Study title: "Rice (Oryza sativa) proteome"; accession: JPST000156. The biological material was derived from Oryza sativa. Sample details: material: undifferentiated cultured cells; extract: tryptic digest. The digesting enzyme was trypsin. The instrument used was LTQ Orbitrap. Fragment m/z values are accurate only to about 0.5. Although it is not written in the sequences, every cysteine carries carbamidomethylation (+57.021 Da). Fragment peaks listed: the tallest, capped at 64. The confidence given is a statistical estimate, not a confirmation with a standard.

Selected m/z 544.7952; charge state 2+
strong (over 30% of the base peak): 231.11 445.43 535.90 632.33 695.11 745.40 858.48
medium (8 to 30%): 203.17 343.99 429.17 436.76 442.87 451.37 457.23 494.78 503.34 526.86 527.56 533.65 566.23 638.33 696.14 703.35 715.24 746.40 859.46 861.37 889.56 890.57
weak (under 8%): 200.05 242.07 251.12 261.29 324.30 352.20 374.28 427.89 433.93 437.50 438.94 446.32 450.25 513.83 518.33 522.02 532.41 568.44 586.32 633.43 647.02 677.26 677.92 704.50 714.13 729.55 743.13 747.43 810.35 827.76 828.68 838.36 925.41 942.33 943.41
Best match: TELIEELNK (99%)
Formula: C47H81N11O18 | Calculated mass: 1087.5761 Da | Precursor error: -0.2 ppm | Intensity explained: 49% | Precursor neutral mass: 1087.576 Da | Stretches of unproven order: T1-E2
Explained peaks:
- 261.29: y2+
- 374.28: y3+
- 503.34: y4+
- 632.33: y5+
- 745.40: y6+
- 858.48: y7+
- 231.11: b2+
- 457.23: b4+
- 586.32: b5+
- 715.24: b6+
- 942.33: b8+
- 810.35: b7-H2O+
- 925.41: b8-NH3+
- 203.17: a2+
- 535.90: precursor-H2O++
- 633.43: y5+ M+1
- 746.40: y6+ M+1
- 859.46: y7+ M+1